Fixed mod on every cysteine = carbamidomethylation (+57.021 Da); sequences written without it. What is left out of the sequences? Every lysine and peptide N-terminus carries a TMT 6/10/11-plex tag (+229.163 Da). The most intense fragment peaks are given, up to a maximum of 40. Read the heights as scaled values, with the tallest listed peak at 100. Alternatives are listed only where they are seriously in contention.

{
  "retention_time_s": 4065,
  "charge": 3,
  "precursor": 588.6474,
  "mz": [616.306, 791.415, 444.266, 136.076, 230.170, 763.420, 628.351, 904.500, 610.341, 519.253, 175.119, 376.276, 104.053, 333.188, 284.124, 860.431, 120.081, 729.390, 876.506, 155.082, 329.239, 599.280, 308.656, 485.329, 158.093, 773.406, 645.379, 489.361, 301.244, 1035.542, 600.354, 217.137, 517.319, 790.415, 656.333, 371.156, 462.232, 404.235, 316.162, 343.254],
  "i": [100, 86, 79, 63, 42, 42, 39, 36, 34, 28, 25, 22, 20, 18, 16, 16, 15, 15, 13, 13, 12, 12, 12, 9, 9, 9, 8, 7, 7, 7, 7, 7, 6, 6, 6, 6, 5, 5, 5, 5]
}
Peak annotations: {"175.119": "y1", "333.188": "y3", "462.232": "y4", "519.253": "y5", "616.306": "y6", "308.656": "y6²⁺", "729.390": "y7", "860.431": "y8", "329.239": "b1", "444.266": "b2", "628.351": "b4", "791.415": "b5", "904.500": "b6", "1035.542": "b7", "158.093": "y1-NH3", "316.162": "y3-NH3", "599.280": "y6-NH3", "610.341": "b4-H2O", "773.406": "b5-H2O", "301.244": "a1", "600.354": "a4", "763.420": "a5", "876.506": "a6", "155.082": "int(PG)", "284.124": "int(PGE)", "371.156": "int(PGES)", "104.053": "M immonium", "136.076": "Y immonium", "230.170": "intact tag"}
Putative IDs:
* VDPSYLMLPGESAR | 99%
Modifications: only the fixed ones | Elemental formula: C75[13C]4H127N18[15N]O24S | Mass error: +4.4 ppm | Matched intensity: 89% | Bonds covered: 11 of 13 | Protein: Titin (Ttn, A2ASS6) | Organism: Mus musculus | Residues the ladder does not order: P3-S4, S12-A13

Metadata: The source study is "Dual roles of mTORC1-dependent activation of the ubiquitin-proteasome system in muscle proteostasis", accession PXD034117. Biological source: Mus musculus. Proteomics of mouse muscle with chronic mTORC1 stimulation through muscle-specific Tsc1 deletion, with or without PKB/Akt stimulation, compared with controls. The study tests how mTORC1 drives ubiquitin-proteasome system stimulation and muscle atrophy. Gastrocnemius or tibialis anterior lysed in SDC, trypsin digested, TMT 10-plex labeled, high-pH fractionated into 12 fractions; nanoLC (EASY-nLC 1000, C18, 90 min gradient) on Q Exactive HF, HCD. The proteins had been digested by trypsin. These spectra were measured on Q Exactive HF.